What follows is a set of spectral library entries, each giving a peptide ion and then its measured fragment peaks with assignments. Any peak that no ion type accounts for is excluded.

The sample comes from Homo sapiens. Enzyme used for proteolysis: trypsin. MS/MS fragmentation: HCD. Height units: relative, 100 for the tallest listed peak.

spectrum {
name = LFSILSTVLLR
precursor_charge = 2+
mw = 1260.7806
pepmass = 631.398
No.	m/z	rel. int.	Ion
1	120.081	100	imm(F)
2	173.128	23	int(SI-CO)
3	175.118	18	y1
4	199.180	5	int(IL-CO)
5	201.123	13	int(SI)
6	227.174	5	int(IL)
7	233.164	77	a2
8	235.107	5	int(FS)
9	261.159	35	b2
10	288.202	4	y2
11	330.181	41	b3-H2O
12	348.192	28	b3
13	401.285	6	y3
14	443.264	11	b4-H2O
15	500.356	5	y4
16	601.401	16	y5
17	688.433	68	y6
18	801.517	76	y7
19	914.602	16	y8
20	1001.631	91	y9
21	1148.708	4	y10
}
Match confidence: very high

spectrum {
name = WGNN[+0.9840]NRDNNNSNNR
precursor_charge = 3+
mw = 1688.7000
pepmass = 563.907
No.	m/z	rel. int.	Ion
1	159.092	100	imm(W)
2	175.119	23	y1
3	289.162	5	y2
4	386.178	6	y3-NH3
5	403.205	7	y3
6	490.238	18	y4
7	587.253	5	y5-NH3
8	600.759	15	y10-NH3 2+
9	604.280	7	y5
10	609.272	57	y10 2+
11	666.785	11	y11 2+
12	715.292	5	y12-NH3 2+
13	743.805	14	y13-NH3 2+
14	752.317	31	y13 2+
15	832.367	21	y7
}
Match confidence: very high

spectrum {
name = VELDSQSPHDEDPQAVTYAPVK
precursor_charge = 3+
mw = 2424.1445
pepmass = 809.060
No.	m/z	rel. int.	Ion
1	129.103	5	y1-H2O
2	147.113	11	y1
3	201.124	81	a2
4	226.120	12	int(PQ)
5	229.119	100	b2
6	343.235	58	y3
7	414.273	25	y4
8	444.210	5	int(LDSQ)
9	497.165	6	int(HDED)
10	537.307	12	y10 2+
11	577.336	12	y5
12	594.218	11	int(PHDED)
13	678.383	38	y6
14	777.455	24	y7
15	785.388	15	y14 2+
16	833.904	22	y15 2+
17	848.489	32	y8
18	984.979	15	y18 2+
19	985.473	31	y18 2+ isotope
20	1042.480	23	y19 2+
21	1073.610	28	y10
22	1090.517	11	y20-NH3 2+
23	1099.028	37	y20 2+
24	1163.558	9	y21 2+
25	1352.566	8	b12
}
Match confidence: very high

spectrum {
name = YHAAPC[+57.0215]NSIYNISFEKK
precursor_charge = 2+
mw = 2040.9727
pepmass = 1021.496
No.	m/z	rel. int.	Ion
1	110.072	15	imm(H)
2	129.102	18	y1-H2O
3	209.103	6	int(HA)
4	240.134	8	int(AAP)
5	273.135	14	a2
6	275.207	12	y2
7	280.140	7	int(HAA)
8	301.129	100	b2
9	354.155	5	b3-H2O
10	372.167	100	b3
11	415.207	9	a4
12	443.203	43	b4
13	551.319	5	y4
14	638.348	11	y5
15	751.432	6	y6
16	800.395	10	y13 2+
17	865.478	6	y7
18	939.952	7	y16 2+
19	1014.438	3	b9
20	1028.544	10	y8
21	1599.781	45	y13
22	1741.857	12	y15
23	1767.769	3	b15
}
Match confidence: very high

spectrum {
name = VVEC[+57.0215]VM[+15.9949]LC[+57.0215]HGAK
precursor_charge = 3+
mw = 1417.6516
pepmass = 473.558
No.	m/z	rel. int.	Ion
1	102.055	13	imm(E)
2	110.071	35	imm(H)
3	129.066	23	int(GA)
4	129.102	49	y1-H2O
5	130.086	30	y1-NH3
6	133.043	17	imm(C(cam))
7	147.113	38	y1
8	171.149	100	a2
9	199.144	26	b2
10	201.123	18	y2-NH3
11	218.150	10	y2
12	272.069	32	int(EC[+57.0215]-H2O)
13	275.171	18	y3
14	290.080	16	int(EC[+57.0215])
15	371.138	18	int(VEC[+57.0215]-H2O)
16	389.148	10	int(VEC[+57.0215])
17	412.228	21	y4
18	546.243	17	y9 2+
19	572.261	18	y5
20	601.756	15	y10-H2O 2+
21	685.343	30	y6
22	768.382	37	y7-CH4SO
23	832.379	29	y7
24	867.452	16	y8-CH4SO
25	931.442	17	y8
}
Match confidence: very high

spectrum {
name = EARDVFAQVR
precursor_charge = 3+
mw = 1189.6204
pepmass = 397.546
No.	m/z	rel. int.	Ion
1	102.055	7	a1
2	120.081	100	imm(F)
3	158.092	5	y1-NH3
4	175.119	18	y1
5	200.103	6	int(AQ)
6	257.160	6	y2-NH3
7	274.187	12	y2
8	385.219	7	y3-NH3
9	402.245	19	y3
10	454.204	27	b4-H2O
11	456.256	5	y4-NH3
12	472.215	20	b4
13	473.283	42	y4
14	543.288	7	a5
15	553.273	18	b5-H2O
16	571.283	13	b5
17	620.351	8	y5
18	700.340	6	b6-H2O
19	718.351	6	b6
}
Match confidence: very high